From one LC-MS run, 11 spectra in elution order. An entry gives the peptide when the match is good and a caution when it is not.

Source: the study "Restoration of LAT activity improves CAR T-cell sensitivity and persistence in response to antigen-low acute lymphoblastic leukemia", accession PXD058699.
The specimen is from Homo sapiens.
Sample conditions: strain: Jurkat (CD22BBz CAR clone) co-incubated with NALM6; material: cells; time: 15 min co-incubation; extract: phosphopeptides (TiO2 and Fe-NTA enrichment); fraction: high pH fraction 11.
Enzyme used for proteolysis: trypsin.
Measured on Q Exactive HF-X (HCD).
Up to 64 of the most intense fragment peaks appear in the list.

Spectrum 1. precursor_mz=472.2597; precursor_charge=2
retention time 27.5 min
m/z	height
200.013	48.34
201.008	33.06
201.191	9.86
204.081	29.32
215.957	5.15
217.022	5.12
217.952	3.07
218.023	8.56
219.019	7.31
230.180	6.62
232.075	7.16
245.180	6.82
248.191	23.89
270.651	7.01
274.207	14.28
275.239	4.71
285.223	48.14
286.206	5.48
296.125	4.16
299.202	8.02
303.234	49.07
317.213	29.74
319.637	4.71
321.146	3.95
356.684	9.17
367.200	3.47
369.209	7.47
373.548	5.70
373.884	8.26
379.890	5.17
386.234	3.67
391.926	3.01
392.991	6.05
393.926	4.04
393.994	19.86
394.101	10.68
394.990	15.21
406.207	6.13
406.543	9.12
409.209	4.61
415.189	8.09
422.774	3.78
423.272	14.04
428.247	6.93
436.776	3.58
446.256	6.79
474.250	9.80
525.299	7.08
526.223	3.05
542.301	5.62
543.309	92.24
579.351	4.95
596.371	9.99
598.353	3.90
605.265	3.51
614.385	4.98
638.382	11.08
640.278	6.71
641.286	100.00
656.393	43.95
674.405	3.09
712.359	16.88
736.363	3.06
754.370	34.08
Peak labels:
  248.191 y2
  415.189 y3
  641.286 y5
  321.146 y5 2+
  754.370 y6
  303.234 b3
  230.180 y2-H2O
  317.213 y3-H3PO4
  446.256 y4-H3PO4
  526.223 y4-H2O
  543.309 y5-H3PO4
  656.393 y6-H3PO4
  736.363 y6-H2O
  285.223 b3-H2O
  286.206 b3-NH3
  598.353 b6-H3PO4
  275.239 a3
  423.272 precursor-H3PO4 2+
  394.101 int. PES(ph)
Match: GK(+4)LPES(ph)PK(+4) (confidence 0.99)
Backbone bonds with an ion: 4 of 7

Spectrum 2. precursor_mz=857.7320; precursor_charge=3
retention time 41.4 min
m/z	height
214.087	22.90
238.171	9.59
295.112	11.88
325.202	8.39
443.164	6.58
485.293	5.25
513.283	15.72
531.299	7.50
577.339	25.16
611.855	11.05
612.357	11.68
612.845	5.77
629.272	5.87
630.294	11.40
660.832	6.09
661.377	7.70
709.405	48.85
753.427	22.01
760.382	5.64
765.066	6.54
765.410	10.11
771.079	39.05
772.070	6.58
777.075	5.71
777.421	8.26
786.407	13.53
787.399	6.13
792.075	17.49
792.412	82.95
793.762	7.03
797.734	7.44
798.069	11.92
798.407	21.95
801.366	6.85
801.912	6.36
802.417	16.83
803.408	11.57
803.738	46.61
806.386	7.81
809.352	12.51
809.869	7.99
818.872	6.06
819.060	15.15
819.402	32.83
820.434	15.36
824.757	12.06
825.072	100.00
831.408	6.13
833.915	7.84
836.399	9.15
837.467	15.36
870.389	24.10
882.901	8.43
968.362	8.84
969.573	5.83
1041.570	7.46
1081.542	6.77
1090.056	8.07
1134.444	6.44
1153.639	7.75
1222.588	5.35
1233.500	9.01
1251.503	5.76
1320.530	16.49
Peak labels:
  238.171 y2
  325.202 y3
  513.283 y5
  612.357 y6
  709.405 y7
  837.467 y8
  969.573 y9
  485.293 y9 2+
  577.339 y11 2+
  660.832 y12 2+
  802.417 y15 2+
  295.112 b2
  801.366 b6
  968.362 b7
  1251.503 b10
  820.434 y8-NH3
  611.855 y12-H3PO4 2+
  661.377 y13-H3PO4 2+
  753.427 y15-H3PO4 2+
  1090.056 y20-H3PO4 2+
  870.389 b7-H3PO4
  1134.444 b9-H2O
  1233.500 b10-H2O
  1320.530 b11-H3PO4
  818.872 b14-H3PO4 2+
  882.901 b15-H3PO4 2+
  825.072 precursor-H3PO4 3+
  836.399 precursor-CH4SO 3+
Match: FM(ox)EQSR(+6)S(ph)PSVS(ph)PSK(+4)QPVSTSSK(+4) (confidence 0.90)
Backbone bonds with an ion: 12 of 21

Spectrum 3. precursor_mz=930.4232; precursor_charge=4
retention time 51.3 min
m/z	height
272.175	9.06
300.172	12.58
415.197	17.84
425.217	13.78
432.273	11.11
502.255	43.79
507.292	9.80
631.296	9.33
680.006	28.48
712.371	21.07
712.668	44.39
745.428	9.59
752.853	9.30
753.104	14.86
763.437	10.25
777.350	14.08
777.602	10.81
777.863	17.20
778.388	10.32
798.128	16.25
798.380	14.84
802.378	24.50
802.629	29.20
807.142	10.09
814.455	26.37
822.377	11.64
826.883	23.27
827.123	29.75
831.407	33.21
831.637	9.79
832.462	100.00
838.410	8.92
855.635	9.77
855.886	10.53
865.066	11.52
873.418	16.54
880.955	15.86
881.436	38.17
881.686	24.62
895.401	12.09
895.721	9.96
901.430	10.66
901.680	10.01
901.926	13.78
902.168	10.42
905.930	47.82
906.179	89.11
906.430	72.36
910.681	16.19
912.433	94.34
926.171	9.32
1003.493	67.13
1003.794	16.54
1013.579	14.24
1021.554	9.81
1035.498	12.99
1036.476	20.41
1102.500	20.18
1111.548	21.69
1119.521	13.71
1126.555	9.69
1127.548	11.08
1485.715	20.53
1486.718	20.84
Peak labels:
  712.371 y8
  425.217 y9 2+
  1003.493 y11
  502.255 y11 2+
  712.668 y22 3+
  895.401 y28 3+
  1003.794 y31 3+
  855.635 y35 4+
  300.172 b2
  415.197 b3
  1035.498 b9
  1036.476 b20 2+
  831.407 y9-H2O
  1485.715 b15-H3PO4
  272.175 a2
  905.930 precursor-H3PO4 4+
  926.171 precursor-NH3 4+
  855.886 y35 4+ isotope
  906.179 precursor-H3PO4 4+ isotope
  906.430 precursor-H3PO4 4+ 2nd isotope
  1486.718 b15-H3PO4 isotope
Match: IWDPTPSHTPAGAAT(ph)PGR(+6)GDTPGHAT(ph)PGHGGATSSAR(+6) (confidence 0.40); alternatively IWDPTPSHTPAGAAT(ph)PGR(+6)GDT(ph)PGHATPGHGGATSSAR(+6) (confidence 0.15); alternatively IWDPTPSHT(ph)PAGAATPGR(+6)GDTPGHAT(ph)PGHGGATSSAR(+6) (confidence 0.10); alternatively IWDPT(ph)PSHTPAGAATPGR(+6)GDTPGHAT(ph)PGHGGATSSAR(+6) (confidence 0.10)
Positional isomers that this scan does not fully resolve.

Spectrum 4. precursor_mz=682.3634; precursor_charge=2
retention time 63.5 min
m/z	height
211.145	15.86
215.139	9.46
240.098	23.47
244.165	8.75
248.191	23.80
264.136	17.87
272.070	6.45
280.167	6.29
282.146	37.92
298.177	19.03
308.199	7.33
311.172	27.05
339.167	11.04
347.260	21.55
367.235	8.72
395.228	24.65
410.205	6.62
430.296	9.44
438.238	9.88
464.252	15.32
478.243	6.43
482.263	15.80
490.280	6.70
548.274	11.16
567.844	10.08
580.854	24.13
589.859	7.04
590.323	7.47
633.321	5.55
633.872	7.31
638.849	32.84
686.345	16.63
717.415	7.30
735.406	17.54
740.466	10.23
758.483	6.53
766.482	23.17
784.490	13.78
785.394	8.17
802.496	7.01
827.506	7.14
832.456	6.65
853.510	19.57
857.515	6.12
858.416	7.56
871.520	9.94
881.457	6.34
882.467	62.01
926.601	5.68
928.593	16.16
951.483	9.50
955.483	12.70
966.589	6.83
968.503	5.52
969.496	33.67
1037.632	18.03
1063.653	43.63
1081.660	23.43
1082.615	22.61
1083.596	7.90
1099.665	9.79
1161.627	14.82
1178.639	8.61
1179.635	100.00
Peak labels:
  347.260 y3
  686.345 y6
  882.467 y8
  969.496 y9
  1179.635 y11
  590.323 y11 2+
  638.849 y12 2+
  282.146 b3
  395.228 b4
  482.263 b5
  735.406 b8
  430.296 y4-H3PO4
  784.490 y8-H3PO4
  871.520 y9-H3PO4
  951.483 y9-H2O
  1081.660 y11-H3PO4
  1161.627 y11-H2O
  589.859 y12-H3PO4 2+
  264.136 b3-H2O
  464.252 b5-H2O
  367.235 a4
  211.145 int. PL
  280.167 int. PLS-H2O
  298.177 int. PLS
  308.199 int. PPL
Match: SPPLSPVGTT(ph)PVK(+4) (confidence 0.95)
Backbone bonds with an ion: 8 of 12

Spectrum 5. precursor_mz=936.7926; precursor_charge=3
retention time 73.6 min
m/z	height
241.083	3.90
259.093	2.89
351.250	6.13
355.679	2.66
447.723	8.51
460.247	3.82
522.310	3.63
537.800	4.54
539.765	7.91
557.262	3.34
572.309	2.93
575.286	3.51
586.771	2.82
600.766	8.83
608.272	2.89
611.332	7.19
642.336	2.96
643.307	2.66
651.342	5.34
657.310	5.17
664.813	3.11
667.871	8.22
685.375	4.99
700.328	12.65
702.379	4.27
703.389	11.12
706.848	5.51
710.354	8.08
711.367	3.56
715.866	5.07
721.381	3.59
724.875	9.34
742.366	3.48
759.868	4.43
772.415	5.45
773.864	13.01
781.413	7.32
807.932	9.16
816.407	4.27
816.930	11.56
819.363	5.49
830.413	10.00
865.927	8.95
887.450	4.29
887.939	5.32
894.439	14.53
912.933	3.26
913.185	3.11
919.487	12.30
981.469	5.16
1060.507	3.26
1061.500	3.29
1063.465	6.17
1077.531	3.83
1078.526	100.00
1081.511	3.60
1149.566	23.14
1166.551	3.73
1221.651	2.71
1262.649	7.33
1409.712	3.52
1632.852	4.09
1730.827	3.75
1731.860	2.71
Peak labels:
  710.354 y8
  355.679 y8 2+
  894.439 y10
  447.723 y10 2+
  981.469 y11
  1078.526 y12
  539.765 y12 2+
  1149.566 y13
  575.286 y13 2+
  1262.649 y14
  1409.712 y15
  819.363 b7
  608.272 b11 2+
  664.813 b12 2+
  700.328 b13 2+
  773.864 b14 2+
  830.413 b15 2+
  1730.827 b16
  865.927 b16 2+
  1060.507 y12-H2O
  1061.500 y12-NH3
  721.381 b7-H3PO4
  651.342 b13-H3PO4 2+
  724.875 b14-H3PO4 2+
  781.413 b15-H3PO4 2+
  1632.852 b16-H3PO4
  816.930 b16-H3PO4 2+
Match: ASS(ph)PPR(+6)HPPSDLAFLAPSPSPGSSGGSR(+6) (confidence 0.65); alternatively AS(ph)SPPR(+6)HPPSDLAFLAPSPSPGSSGGSR(+6) (confidence 0.25)
Positional isomers that this scan does not fully resolve.

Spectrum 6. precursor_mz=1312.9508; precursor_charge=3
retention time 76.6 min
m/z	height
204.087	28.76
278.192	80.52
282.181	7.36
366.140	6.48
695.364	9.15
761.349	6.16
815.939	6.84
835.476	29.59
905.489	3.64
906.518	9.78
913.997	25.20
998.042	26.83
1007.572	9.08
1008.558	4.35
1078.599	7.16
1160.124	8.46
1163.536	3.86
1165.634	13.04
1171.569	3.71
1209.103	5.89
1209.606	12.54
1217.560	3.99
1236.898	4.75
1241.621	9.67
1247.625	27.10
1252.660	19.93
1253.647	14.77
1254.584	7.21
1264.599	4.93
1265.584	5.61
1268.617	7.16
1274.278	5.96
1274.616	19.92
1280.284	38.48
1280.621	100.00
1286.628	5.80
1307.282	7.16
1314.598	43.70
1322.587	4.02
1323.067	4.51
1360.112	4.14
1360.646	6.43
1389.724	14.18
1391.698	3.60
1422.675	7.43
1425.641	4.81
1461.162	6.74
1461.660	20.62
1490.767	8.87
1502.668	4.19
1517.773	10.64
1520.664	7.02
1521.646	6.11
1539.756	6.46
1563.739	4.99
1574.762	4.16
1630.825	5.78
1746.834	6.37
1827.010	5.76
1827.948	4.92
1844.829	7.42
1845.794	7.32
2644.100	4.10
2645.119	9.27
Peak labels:
  835.476 y8
  906.518 y9
  1007.572 y10
  1078.599 y11
  1165.634 y12
  1252.660 y13
  1389.724 y14
  695.364 y14 2+
  1517.773 y15
  815.939 y16 2+
  1827.010 y18
  913.997 y18 2+
  998.042 y20 2+
  1209.103 y24 2+
  1360.646 y27 2+
  1539.756 y30 2+
  1217.560 b10
  1520.664 b13
  905.489 y18-NH3 2+
  1160.124 y24-H3PO4 2+
  1264.599 y25-H2O 2+
  1490.767 y30-H3PO4 2+
  761.349 b7-H3PO4
  1422.675 b13-H3PO4
  1280.284 precursor-H3PO4 3+
  1307.282 precursor-NH3 3+
  1209.606 y24 2+ isotope
  1280.621 precursor-H3PO4 3+ isotope
Match: TQGYLES(ph)PK(+4)ESSEPTGS(ph)PAPVIQHSSATAPSNGLSVR(+6) (confidence 0.50); alternatively T(ph)QGYLESPK(+4)ESSEPTGS(ph)PAPVIQHSSATAPSNGLSVR(+6) (confidence 0.30); alternatively TQGYLES(ph)PK(+4)ESSEPT(ph)GSPAPVIQHSSATAPSNGLSVR(+6) (confidence 0.05)
Positional isomers that this scan does not fully resolve.

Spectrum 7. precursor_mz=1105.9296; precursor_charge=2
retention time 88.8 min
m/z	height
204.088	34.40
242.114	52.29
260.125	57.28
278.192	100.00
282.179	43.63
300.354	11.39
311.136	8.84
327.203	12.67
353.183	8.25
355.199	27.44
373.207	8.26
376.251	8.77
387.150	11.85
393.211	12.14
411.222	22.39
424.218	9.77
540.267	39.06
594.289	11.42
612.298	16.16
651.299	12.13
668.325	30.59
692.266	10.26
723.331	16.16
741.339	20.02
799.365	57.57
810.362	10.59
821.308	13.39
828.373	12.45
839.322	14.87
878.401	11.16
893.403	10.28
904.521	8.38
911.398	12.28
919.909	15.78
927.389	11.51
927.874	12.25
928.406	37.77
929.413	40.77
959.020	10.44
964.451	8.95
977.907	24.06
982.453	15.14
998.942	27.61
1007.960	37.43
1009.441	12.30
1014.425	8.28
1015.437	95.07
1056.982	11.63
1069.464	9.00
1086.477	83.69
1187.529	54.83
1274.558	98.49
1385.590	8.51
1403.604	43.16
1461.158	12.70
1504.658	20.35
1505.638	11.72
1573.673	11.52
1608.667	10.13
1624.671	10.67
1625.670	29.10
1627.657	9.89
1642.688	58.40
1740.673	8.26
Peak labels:
  282.179 y2
  411.222 y3
  540.267 y4
  668.325 y5
  799.365 y6
  928.406 y7
  1015.437 y8
  1086.477 y9
  1187.529 y10
  1274.558 y11
  1403.604 y12
  1504.658 y13
  260.125 b3
  373.207 b4
  393.211 y3-H2O
  651.299 y5-NH3
  1069.464 y9-NH3
  1385.590 y12-H2O
  1573.673 y14-H3PO4
  1740.673 y15-H3PO4
  927.389 y16-H3PO4 2+
  977.907 y17-H3PO4 2+
  242.114 b3-H2O
  355.199 b4-H2O
  839.322 b8-H3PO4
  387.150 int. QEE
  929.413 y7 isotope
Match: SATLS(ph)S(ph)TESTASEMQEEMK(+4) (confidence 0.95)
Backbone bonds with an ion: 14 of 18

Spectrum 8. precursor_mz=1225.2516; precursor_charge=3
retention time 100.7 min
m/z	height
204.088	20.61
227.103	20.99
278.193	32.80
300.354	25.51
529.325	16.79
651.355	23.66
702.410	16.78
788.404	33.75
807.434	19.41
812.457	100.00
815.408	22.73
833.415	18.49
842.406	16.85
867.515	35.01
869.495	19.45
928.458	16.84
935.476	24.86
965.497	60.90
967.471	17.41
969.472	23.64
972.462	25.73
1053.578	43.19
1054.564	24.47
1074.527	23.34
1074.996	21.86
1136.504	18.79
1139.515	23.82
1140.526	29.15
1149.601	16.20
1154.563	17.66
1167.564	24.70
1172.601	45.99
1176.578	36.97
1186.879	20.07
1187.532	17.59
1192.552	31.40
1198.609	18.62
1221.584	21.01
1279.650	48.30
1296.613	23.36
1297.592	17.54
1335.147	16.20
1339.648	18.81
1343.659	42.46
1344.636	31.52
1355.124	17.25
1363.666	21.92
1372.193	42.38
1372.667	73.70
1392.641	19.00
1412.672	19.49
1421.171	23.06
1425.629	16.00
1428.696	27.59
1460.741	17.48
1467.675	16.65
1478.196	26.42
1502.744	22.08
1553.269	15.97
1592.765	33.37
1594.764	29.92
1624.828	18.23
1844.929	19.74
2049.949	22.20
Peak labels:
  278.193 y2
  651.355 y6
  788.404 y7
  935.476 y8
  1149.601 y10
  928.458 y17 2+
  1221.584 y23 2+
  1392.641 y27 2+
  1421.171 y28 2+
  833.415 b9
  1074.527 b12
  1428.696 b16
  1460.741 y14-H3PO4
  1844.929 y18-H3PO4
  1172.601 y23-H3PO4 2+
  1343.659 y27-H3PO4 2+
  1372.193 y28-H3PO4 2+
  1412.672 y28-NH3 2+
  1592.765 y31-H2O 2+
  815.408 b9-H2O
  969.472 b11-H2O
Match: AGSAGQTFLGPSSAPVSTDSPSLGGS(ph)QTLFHTSGQPR(+6) (confidence 0.70); alternatively AGSAGQTFLGPSSAPVSTDSPSLGGSQT(ph)LFHTSGQPR(+6) (confidence 0.10); alternatively AGSAGQTFLGPSSAPVSTDSPS(ph)LGGSQTLFHTSGQPR(+6) (confidence 0.05)
Positional isomers that this scan does not fully resolve.

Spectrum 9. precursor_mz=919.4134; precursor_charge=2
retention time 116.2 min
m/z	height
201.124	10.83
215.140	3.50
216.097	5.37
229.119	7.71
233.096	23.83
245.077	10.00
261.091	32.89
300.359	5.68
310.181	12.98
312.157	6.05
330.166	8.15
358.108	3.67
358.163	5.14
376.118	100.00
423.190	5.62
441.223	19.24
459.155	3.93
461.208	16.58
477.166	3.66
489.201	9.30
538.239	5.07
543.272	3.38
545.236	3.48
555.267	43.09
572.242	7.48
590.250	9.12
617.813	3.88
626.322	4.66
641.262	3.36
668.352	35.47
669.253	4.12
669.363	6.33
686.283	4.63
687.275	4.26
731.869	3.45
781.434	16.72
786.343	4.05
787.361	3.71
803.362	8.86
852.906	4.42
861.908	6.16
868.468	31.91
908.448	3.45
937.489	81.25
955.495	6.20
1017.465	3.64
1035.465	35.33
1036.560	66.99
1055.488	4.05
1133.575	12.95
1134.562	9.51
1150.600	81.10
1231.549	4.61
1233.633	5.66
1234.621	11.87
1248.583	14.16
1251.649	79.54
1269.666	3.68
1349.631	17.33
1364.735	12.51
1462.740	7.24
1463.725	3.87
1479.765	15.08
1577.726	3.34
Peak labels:
  310.181 y2
  441.223 y3
  555.267 y4
  668.352 y5
  781.434 y6
  868.468 y7
  1035.465 y8
  1248.583 y10
  1349.631 y11
  1577.726 y13
  261.091 b2
  376.118 b3
  489.201 b4
  590.250 b5
  803.362 b7
  538.239 y4-NH3
  937.489 y8-H3PO4
  1036.560 y9-H3PO4
  1150.600 y10-H3PO4
  1231.549 y10-NH3
  1251.649 y11-H3PO4
  626.322 y11-H3PO4 2+
  1364.735 y12-H3PO4
  1479.765 y13-H3PO4
  358.108 b3-H2O
  572.242 b5-H2O
  686.283 b6-H2O
  786.343 b7-NH3
  233.096 a2
  461.208 a4
  201.124 int. SL
  215.140 int. LT
  216.097 int. TN
  229.119 int. DL
  245.077 int. ED
  312.157 int. DLT-H2O
  330.166 int. DLT
  358.163 int. EDL
Match: MEDLTNVS(ph)SLLNMER(+6) (confidence 0.98)
Backbone bonds with an ion: 11 of 14

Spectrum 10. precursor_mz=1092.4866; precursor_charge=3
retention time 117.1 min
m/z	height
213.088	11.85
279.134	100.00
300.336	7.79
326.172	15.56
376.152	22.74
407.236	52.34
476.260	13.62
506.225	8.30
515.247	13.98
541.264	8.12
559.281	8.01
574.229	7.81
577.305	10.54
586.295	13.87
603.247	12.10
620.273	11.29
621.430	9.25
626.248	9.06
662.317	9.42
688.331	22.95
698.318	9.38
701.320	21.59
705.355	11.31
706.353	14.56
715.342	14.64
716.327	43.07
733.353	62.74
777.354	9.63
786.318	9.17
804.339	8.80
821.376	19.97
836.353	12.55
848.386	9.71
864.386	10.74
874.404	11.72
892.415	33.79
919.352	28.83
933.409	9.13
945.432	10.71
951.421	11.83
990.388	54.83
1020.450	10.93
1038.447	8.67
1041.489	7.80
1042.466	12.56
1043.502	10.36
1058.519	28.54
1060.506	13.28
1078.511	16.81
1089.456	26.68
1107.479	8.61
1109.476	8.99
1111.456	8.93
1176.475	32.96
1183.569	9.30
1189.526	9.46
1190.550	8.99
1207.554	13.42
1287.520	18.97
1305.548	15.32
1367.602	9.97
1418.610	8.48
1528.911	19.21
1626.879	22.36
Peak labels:
  407.236 y3
  574.229 y4
  919.352 y7
  990.388 y8
  1089.456 y9
  1176.475 y10
  1305.548 y11
  1418.610 y12
  1109.476 y19 2+
  506.225 b5
  620.273 b6
  733.353 b7
  945.432 b9
  1058.519 b10
  476.260 y4-H3PO4
  577.305 y5-H3PO4
  706.353 y6-H3PO4
  786.318 y6-H2O
  821.376 y7-H3PO4
  892.415 y8-H3PO4
  1078.511 y10-H3PO4
  1207.554 y11-H3PO4
  1287.520 y11-H2O
  603.247 b6-NH3
  715.342 b7-H2O
  716.327 b7-NH3
  1041.489 b10-NH3
  705.355 a7
  213.088 int. PD
  326.172 int. IPD
  376.152 int. PYD
  626.248 int. PYDYS
  701.320 int. PDLPYD
Match: FASAENIPDLPYDYSSSLESVADETS(ph)PER(+6) (confidence 0.99)
Backbone bonds with an ion: 13 of 28

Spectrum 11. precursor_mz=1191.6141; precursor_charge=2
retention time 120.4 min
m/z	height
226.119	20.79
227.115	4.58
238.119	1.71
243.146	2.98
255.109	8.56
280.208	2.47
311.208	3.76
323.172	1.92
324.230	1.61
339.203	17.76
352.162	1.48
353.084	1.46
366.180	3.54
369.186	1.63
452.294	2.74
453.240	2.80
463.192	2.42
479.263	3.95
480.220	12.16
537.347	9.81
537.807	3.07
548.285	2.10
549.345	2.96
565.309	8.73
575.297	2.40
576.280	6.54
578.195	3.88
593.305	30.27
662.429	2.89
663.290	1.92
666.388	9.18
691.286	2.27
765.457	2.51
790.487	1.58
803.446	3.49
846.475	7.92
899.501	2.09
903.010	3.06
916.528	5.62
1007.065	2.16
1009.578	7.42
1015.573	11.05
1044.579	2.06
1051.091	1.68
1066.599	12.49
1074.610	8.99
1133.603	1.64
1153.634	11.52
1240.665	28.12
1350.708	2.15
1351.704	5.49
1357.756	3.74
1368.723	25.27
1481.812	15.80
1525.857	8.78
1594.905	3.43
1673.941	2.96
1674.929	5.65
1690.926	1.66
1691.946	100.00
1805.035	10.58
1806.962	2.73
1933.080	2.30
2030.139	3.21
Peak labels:
  280.208 y2
  537.347 y5
  666.388 y6
  765.457 y7
  1009.578 y9
  1066.599 y10
  1153.634 y11
  1240.665 y12
  1368.723 y13
  1481.812 y14
  1594.905 y15
  1691.946 y16
  846.475 y16 2+
  1805.035 y17
  903.010 y17 2+
  1933.080 y18
  2030.139 y19
  1015.573 y19 2+
  1051.091 y20 2+
  353.084 b3
  578.195 b5
  691.286 b6
  1350.708 y13-H2O
  1351.704 y13-NH3
  1673.941 y16-H2O
  1674.929 y16-NH3
  1007.065 y19-NH3 2+
  255.109 b3-H3PO4
  352.162 b4-H3PO4
  480.220 b5-H3PO4
  593.305 b6-H3PO4
  803.446 b8-H3PO4
  916.528 b9-H3PO4
  1044.579 b10-H3PO4
  663.290 a6
  226.119 int. PQ
  324.230 int. LPL
  339.203 int. PQL
  662.429 int. PQLPLL
Match: NS(ph)APQLPLLQSSGPFVEGSIVR(+6) (confidence 0.99)
Backbone bonds with an ion: 16 of 21